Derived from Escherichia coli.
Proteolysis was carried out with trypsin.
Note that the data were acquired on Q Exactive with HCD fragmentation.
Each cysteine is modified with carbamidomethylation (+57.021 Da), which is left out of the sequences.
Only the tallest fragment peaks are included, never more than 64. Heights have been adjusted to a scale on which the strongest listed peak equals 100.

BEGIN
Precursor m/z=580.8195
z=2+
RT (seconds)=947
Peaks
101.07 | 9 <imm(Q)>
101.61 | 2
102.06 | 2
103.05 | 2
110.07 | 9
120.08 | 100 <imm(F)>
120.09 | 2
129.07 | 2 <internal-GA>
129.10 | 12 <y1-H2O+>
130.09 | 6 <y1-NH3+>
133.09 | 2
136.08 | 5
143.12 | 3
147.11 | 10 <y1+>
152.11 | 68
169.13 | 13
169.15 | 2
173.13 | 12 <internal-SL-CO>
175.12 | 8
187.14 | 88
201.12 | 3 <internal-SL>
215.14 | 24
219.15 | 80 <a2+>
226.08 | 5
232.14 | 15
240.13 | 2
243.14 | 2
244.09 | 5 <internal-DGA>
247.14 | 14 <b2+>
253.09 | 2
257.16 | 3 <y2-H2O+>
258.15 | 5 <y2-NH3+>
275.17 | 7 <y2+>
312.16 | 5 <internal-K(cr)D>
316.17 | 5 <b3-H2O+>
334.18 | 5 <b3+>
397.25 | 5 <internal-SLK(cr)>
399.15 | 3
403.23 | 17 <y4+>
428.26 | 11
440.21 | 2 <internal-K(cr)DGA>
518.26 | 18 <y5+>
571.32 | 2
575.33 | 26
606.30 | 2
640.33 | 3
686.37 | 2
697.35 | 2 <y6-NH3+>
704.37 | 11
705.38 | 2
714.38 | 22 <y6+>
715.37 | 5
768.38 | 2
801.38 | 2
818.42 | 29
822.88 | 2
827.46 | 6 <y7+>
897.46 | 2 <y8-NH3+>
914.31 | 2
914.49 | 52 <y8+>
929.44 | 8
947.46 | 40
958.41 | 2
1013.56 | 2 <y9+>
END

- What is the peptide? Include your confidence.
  {"FVSLK(cr)DGAQK": 0.90}

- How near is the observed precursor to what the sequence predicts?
  The m/z calculates to 580.8191, so the error is +0.6 ppm.